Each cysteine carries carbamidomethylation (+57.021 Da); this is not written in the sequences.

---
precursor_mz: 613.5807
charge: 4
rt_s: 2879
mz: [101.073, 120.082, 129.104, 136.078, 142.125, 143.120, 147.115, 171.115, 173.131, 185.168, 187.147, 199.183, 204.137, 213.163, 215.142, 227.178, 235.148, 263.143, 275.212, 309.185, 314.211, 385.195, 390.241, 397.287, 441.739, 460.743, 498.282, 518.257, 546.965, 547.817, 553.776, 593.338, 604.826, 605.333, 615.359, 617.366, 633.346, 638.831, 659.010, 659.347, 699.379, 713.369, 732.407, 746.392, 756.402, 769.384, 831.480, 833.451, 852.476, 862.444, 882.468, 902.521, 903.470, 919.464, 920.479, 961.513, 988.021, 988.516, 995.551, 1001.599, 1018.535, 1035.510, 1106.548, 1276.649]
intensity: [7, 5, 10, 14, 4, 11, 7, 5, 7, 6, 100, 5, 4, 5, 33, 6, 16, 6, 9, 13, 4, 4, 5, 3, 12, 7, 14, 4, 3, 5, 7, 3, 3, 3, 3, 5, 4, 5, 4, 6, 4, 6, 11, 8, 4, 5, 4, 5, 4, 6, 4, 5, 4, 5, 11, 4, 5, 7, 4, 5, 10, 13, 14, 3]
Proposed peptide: TIVYGLDKDAVGIADSTDNIDKK
Reliability: 0.99
Calculated mass: 2450.2540 Da; Mass error: +16.2 ppm; Share of listed intensity explained: 69%; Cleavages seen: 13 of 22; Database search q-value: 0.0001; Protein's organism: Brochothrix thermosphacta; Order not shown by the fragments: T1-I2, G5-V11, G12-I13, N19-I20
Assigned peaks: [(129.10, "y1-H2O"), (136.08, "Imm-Y"), (143.12, "int GL-CO"), (147.12, "y1"), (171.12, "int GL"), (185.17, "int IV-CO"), (187.15, "a2"), (213.16, "int IV"), (215.14, "b2"), (235.15, "int VY-CO"), (263.14, "int VY"), (275.21, "y2"), (309.19, "y5^2+"), (314.21, "b3"), (390.24, "y3"), (460.74, "y8^2+"), (518.26, "y9^2+"), (553.78, "y10^2+"), (617.37, "y5"), (638.83, "y12^2+"), (659.01, "y19^3+"), (659.35, "y19^3+ 13C"), (713.37, "y20^3+"), (732.41, "y6"), (746.39, "y21^3+"), (833.45, "y7"), (920.48, "y8"), (988.02, "y19^2+"), (988.52, "b9-NH3"), (1035.51, "y9"), (1106.55, "y10"), (1276.65, "y12")]

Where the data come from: Conditions of this sample: material: bacterial cells; medium: meat simulation medium; time: exponential growth phase. The protein sample was treated with trypsin for digestion. The spectra come from Q Exactive HF-X, and fragmentation was by HCD.